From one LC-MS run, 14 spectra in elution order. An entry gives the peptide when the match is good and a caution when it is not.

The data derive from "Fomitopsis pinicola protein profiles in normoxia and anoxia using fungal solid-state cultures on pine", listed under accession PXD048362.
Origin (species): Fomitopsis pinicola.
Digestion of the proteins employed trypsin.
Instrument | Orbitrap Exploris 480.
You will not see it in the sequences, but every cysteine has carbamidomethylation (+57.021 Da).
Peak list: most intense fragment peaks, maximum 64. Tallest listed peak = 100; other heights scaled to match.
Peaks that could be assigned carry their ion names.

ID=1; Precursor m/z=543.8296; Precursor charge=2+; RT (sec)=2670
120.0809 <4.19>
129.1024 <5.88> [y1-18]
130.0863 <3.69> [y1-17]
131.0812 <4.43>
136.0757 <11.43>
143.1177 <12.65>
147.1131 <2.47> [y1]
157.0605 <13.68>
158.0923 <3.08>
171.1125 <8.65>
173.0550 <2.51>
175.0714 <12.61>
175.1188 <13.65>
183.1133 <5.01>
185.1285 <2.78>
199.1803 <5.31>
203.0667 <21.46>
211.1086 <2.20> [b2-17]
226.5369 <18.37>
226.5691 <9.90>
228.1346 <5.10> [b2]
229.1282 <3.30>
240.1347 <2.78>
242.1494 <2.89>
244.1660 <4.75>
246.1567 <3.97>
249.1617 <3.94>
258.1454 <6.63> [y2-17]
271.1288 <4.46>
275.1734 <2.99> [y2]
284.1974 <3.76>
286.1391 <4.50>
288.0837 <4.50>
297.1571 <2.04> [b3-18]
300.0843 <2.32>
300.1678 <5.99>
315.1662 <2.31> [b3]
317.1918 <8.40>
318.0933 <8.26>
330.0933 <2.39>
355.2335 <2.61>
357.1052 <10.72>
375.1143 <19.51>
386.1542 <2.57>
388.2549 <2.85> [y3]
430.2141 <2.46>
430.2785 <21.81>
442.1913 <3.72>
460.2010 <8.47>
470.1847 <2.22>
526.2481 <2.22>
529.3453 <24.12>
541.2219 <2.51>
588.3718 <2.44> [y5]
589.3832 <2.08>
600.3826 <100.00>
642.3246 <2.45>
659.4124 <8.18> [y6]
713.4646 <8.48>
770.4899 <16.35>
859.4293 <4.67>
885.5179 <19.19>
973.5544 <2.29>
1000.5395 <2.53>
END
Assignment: LNSLATVIQK
Estimated confidence: high, 90%
Mass error: +0.2 ppm
Further peaks fit a co-eluting peptide: SDDGIAVIAAR/2 at m/z 544.29, with 175.12 [y1]; 203.07 [b2]; 246.16 [y2]; 317.19 [y3]; 318.09 [b3]; 375.11 [b4]; 430.28 [y4]; 529.35 [y5]; 600.38 [y6]; 713.46 [y7]; 770.49 [y8]; 885.52 [y9]; 1000.54 [y10]

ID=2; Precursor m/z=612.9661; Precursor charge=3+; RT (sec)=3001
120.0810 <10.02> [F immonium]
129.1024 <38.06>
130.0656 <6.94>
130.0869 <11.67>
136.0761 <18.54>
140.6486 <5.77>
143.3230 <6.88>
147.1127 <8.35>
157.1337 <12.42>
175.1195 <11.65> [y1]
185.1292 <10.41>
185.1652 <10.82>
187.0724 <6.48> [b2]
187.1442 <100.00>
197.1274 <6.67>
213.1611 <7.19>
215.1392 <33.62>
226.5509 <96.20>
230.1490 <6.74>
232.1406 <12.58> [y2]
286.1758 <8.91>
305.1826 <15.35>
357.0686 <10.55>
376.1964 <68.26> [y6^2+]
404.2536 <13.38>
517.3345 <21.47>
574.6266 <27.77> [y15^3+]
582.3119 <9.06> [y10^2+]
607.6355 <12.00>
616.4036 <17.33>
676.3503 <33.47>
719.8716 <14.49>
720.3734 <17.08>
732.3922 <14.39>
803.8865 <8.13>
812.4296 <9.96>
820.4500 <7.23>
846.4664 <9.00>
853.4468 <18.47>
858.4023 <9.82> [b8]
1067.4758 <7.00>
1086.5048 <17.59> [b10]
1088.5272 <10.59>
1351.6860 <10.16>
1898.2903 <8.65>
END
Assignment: DASERDAIIDSFREGR
Estimated confidence: high, 90%
Mass error: +0.1 ppm

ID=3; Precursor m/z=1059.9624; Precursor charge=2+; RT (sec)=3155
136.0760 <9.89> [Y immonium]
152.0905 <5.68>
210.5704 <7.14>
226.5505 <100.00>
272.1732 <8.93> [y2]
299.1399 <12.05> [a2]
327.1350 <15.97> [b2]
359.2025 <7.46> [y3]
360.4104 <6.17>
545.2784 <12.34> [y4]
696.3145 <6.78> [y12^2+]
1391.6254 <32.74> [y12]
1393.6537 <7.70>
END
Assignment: YYASDQPTANYQGDWSPR
Estimated confidence: high, 90%
Mass error: +1.1 ppm; Protein: chitinase (FOMPIDRAFT_97135, S8E6T2); Position in protein: 373-390

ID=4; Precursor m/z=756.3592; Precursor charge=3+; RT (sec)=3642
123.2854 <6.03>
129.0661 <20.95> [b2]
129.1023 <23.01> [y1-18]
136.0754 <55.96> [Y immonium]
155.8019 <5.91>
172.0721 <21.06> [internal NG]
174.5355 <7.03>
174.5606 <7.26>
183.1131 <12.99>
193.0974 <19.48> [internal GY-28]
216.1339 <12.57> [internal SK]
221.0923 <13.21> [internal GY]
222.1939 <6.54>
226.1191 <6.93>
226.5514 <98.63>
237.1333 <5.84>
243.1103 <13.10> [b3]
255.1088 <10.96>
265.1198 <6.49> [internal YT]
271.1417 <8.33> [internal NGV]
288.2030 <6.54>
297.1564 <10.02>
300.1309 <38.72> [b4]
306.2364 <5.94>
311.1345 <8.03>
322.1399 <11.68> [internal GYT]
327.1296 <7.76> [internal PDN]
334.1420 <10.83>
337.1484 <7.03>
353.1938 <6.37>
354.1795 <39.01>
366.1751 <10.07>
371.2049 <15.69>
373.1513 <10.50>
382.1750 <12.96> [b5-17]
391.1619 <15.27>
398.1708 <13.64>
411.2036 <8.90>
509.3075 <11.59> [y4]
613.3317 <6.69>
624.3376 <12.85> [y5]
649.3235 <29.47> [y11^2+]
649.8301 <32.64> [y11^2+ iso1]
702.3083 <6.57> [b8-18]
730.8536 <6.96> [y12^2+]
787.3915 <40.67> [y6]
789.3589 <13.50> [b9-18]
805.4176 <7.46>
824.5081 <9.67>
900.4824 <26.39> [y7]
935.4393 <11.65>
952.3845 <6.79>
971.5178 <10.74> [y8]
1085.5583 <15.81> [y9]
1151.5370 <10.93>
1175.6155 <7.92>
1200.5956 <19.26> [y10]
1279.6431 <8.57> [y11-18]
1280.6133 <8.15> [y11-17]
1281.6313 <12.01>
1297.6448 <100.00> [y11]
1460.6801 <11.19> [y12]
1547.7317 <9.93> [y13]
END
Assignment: GANGVGYTSYPDNAIYDFSKK
Estimated confidence: very high, 99%
Mass error: +0.7 ppm

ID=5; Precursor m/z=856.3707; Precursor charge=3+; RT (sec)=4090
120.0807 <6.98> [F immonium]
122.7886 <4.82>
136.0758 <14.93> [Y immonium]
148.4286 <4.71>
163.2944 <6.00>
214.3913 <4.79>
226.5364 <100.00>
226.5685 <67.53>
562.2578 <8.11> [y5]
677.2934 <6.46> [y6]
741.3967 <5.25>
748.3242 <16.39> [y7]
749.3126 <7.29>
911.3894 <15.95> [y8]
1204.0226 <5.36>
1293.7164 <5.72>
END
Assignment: VAYDNGINM[Oxidation]FDTAEVYADGNSER
Estimated confidence: low, 60%

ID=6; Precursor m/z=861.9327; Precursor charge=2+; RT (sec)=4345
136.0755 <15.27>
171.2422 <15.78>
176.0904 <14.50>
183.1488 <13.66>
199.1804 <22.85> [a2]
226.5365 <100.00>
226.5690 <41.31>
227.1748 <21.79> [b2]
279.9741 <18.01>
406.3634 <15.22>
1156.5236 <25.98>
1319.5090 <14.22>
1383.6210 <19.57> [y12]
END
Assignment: LILADGTCAM[Oxidation]NLWTK
Estimated confidence: low, 60%

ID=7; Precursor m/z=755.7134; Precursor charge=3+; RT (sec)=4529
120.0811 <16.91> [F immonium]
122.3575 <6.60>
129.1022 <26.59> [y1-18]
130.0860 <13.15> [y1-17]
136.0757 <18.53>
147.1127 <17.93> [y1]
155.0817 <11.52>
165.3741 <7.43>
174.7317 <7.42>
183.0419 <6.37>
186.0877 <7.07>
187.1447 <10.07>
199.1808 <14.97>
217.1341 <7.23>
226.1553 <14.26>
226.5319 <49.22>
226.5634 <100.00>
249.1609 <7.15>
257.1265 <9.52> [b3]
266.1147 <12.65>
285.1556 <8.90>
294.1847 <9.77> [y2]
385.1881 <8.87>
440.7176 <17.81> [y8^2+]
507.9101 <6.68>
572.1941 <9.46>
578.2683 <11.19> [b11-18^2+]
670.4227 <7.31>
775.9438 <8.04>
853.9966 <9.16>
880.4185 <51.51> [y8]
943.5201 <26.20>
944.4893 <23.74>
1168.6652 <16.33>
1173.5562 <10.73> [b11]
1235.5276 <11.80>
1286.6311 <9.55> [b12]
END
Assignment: AGQWKEIESSGLVPGDMVSFK
Estimated confidence: high, 90%
Mass error: +1.6 ppm; Protein: Plasma membrane ATPase (FOMPIDRAFT_1025507, S8FCA1); Position in protein: 193-213

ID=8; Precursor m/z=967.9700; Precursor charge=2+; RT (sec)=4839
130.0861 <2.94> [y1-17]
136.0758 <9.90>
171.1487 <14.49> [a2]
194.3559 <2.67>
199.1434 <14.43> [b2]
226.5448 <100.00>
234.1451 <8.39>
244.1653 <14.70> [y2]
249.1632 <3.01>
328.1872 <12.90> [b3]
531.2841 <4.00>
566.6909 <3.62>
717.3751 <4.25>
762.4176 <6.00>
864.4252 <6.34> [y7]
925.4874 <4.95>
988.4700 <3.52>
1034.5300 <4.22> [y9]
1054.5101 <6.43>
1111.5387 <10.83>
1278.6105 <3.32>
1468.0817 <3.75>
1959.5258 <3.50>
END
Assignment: VVELGCDQGIFWTADPK
Estimated confidence: high, 90%
Mass error: +0.5 ppm; Protein: ornithine carbamoyltransferase (FOMPIDRAFT_1024036, S8E9E7); Position in protein: 224-240

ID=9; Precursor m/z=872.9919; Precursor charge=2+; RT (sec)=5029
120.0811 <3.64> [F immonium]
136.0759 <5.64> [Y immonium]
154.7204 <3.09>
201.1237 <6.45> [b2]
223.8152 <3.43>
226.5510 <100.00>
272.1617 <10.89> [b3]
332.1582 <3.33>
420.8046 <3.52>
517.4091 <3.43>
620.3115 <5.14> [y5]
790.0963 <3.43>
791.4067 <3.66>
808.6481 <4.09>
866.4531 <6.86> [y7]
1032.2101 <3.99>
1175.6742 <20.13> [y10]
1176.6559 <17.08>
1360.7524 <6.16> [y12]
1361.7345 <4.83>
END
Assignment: SLALGQPVIFVAPNYR
Estimated confidence: high, 90%
Mass error: +1.2 ppm; Protein: Carboxylic ester hydrolase (FOMPIDRAFT_1156199, S8EJQ6); Position in protein: 162-177

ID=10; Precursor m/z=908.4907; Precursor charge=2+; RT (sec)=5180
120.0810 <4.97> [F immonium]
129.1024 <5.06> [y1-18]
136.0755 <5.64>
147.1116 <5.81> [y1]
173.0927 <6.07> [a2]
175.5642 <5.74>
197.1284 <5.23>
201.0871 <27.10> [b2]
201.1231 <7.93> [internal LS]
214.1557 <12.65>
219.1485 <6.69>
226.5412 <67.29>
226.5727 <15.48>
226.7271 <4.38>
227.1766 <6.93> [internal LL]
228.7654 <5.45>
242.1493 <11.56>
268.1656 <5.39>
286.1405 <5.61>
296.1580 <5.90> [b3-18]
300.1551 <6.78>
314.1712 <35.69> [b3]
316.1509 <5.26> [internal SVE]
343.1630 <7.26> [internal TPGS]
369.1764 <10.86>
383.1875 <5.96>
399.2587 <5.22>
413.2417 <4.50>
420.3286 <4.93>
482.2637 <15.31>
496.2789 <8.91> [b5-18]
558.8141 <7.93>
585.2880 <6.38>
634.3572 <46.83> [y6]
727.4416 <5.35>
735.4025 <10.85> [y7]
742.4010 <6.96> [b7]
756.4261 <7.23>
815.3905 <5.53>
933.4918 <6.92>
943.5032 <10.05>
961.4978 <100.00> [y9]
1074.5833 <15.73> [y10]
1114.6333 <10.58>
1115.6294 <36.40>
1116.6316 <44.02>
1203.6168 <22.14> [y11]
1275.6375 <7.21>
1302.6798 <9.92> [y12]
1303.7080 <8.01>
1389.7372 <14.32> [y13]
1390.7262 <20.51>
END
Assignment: EALLSVEIPETPGSFVK
Estimated confidence: very high, 99%
Mass error: +0.1 ppm; Protein: Threonine dehydratase (FOMPIDRAFT_1113583, S8EK27); Position in protein: 367-383

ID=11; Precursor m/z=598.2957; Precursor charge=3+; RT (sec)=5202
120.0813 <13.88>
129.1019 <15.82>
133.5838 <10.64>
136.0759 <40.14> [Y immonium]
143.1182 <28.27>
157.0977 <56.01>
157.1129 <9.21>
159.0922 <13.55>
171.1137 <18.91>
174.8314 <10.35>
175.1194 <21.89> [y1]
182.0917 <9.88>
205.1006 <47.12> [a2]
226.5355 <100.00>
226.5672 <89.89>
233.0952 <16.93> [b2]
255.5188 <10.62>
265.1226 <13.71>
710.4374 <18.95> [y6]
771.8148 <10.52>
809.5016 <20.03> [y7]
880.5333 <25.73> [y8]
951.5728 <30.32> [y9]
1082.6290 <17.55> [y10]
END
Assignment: TMYEDAMAAVTAHLIR
Estimated confidence: high, 90%
Mass error: +0.3 ppm; Protein: alpha-1,2-Mannosidase (FOMPIDRAFT_158032, S8DN03); Position in protein: 293-308

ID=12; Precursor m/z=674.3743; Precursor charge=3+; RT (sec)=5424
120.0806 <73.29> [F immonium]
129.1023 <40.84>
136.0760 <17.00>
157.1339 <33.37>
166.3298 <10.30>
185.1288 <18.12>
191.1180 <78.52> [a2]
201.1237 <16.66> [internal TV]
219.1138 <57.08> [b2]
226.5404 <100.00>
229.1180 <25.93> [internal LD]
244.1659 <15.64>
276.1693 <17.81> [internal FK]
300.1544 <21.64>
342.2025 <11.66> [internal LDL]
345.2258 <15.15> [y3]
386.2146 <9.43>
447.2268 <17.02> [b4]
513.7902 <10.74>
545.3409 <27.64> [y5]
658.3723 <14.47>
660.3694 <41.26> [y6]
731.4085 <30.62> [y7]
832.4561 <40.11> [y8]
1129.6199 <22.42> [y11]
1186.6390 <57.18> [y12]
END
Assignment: AFLDLFKGPTVTADTVIGR
Estimated confidence: very high, 99%
Mass error: +0.9 ppm

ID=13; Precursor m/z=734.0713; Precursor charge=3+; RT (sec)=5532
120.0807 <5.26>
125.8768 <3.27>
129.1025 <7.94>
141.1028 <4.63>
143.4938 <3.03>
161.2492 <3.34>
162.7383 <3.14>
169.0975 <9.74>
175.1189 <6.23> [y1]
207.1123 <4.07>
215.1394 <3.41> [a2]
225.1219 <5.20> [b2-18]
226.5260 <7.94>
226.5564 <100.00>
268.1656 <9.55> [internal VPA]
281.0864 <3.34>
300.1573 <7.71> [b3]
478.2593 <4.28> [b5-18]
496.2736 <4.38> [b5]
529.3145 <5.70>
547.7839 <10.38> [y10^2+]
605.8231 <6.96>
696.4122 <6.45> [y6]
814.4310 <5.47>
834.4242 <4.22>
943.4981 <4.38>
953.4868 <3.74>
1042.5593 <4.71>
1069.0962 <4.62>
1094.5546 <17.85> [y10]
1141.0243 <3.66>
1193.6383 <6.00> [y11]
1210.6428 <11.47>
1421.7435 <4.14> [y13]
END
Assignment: ELGVPAVLDIVPDADHGLITR
Estimated confidence: high, 90%
Mass error: +1.0 ppm; Protein: Uncharacterized protein (FOMPIDRAFT_42267, S8F9T3); Position in protein: 291-311

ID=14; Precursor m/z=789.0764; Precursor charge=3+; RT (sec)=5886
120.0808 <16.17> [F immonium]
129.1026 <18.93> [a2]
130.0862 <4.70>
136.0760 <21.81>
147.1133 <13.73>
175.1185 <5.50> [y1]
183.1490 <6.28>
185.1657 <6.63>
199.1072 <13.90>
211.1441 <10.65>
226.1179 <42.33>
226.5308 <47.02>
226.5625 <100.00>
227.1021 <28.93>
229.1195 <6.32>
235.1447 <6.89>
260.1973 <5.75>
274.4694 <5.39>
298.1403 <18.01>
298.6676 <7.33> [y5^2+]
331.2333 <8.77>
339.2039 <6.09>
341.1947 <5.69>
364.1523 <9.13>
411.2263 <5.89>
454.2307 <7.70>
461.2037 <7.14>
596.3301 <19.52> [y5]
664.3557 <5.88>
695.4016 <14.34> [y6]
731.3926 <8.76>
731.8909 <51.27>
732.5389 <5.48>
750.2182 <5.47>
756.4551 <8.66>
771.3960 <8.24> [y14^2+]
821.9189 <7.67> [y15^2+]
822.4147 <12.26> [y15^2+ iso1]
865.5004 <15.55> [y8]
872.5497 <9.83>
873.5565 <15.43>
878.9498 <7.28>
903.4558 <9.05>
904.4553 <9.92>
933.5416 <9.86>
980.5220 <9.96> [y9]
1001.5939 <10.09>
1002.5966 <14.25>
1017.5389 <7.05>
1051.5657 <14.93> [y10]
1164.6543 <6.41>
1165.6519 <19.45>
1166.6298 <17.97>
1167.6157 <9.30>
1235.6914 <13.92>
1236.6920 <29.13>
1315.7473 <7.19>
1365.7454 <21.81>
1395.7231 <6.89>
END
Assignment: GVPQIDITFDIDADGIVHVNAR
Estimated confidence: high, 90%
Mass error: -0.0 ppm; Protein: Iron-sulfur cluster biogenesis chaperone, mitochondrial (FOMPIDRAFT_1044710, S8G810); Position in protein: 500-521
Further peaks fit a co-eluting peptide: IPEAYESLILDALK/2 at m/z 787.94, with 147.11 [y1]; 211.14 [b2]; 260.20 [y2]; 331.23 [y3]; 411.23 [b4]; 872.55 [y8]; 1001.59 [y9]; 1164.65 [y10]; 1235.69 [y11]